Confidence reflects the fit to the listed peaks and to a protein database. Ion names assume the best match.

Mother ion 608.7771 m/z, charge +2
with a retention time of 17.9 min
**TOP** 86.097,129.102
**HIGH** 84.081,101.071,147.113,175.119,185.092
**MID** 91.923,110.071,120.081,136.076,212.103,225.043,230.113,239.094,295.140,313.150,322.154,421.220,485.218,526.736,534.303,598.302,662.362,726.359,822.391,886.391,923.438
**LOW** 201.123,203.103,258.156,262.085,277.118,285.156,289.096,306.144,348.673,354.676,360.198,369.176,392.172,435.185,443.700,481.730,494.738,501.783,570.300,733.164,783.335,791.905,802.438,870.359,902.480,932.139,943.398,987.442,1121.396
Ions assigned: {"86.10": "L/I immonium", "101.07": "a(2)+", "136.08": "Y immonium", "175.12": "y(1)+", "212.10": "b(3)-H2O+", "230.11": "b(3)+", "258.16": "y(2)-CH4SO+", "313.15": "b(4)-H2O+", "322.15": "y(2)+", "421.22": "y(3)-CH4SO+", "435.19": "y(6)-NH3++", "443.70": "y(6)++", "485.22": "y(3)+", "534.30": "y(4)-CH4SO+", "598.30": "y(4)+", "662.36": "y(5)-CH4SO+", "726.36": "y(5)+", "822.39": "y(6)-CH4SO+", "886.39": "y(6)+", "923.44": "y(7)-CH4SO+", "987.44": "y(7)+"}
Possible peptides:
* GATTC(+57.02)QLYM(+15.99)R (almost certain)
Modified residues: carbamidomethylation on C5 and oxidation on M9 | Theoretical neutral mass: 1215.5376 Da | Error: +1.7 ppm | Explained intensity: 49% | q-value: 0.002 | Precursor neutral mass: 1215.540 Da

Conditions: Proteolysis was carried out with trypsin. Spectra from Q Exactive HF.